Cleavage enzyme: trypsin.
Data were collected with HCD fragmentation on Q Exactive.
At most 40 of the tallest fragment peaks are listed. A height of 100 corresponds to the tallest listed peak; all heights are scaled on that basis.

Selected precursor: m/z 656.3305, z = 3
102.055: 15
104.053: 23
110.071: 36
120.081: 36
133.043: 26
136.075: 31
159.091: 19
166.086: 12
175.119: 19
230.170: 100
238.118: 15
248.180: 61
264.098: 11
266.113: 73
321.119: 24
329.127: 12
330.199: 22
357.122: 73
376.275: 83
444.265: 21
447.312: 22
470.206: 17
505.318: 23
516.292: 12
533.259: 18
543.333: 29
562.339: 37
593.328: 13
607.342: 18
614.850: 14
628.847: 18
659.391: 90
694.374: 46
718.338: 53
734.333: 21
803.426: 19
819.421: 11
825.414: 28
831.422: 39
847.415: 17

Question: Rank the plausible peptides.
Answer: [+229.1629]-GMDQGLLGM[+15.9949]C[+57.0215]PGEK[+229.1629] (prob. 99%)

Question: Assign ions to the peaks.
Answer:
- 102.055: E immonium
- 104.053: M immonium
- 133.043: C(cam) immonium
- 230.170: whole tag
- 330.199: y_4(2+)
- 376.275: y_1
- 505.318: y_2
- 533.259: b_3
- 562.339: y_3
- 659.391: y_4
- 718.338: b_5
- 803.426: a_6
- 819.421: y_5
- 831.422: b_6

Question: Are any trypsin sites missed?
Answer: Zero missed sites.

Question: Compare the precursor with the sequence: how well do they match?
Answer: Calculated m/z: 656.3315; error: -1.6 ppm.

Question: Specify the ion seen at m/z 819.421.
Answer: m/z 819.421 is labelled y_5, which refers to the last 5 residues (CPGEK), charge 1+.

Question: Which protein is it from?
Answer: Peptidyl-prolyl cis-trans isomerase FKBP10 (Fkbp10, Q61576), residues 212 to 225.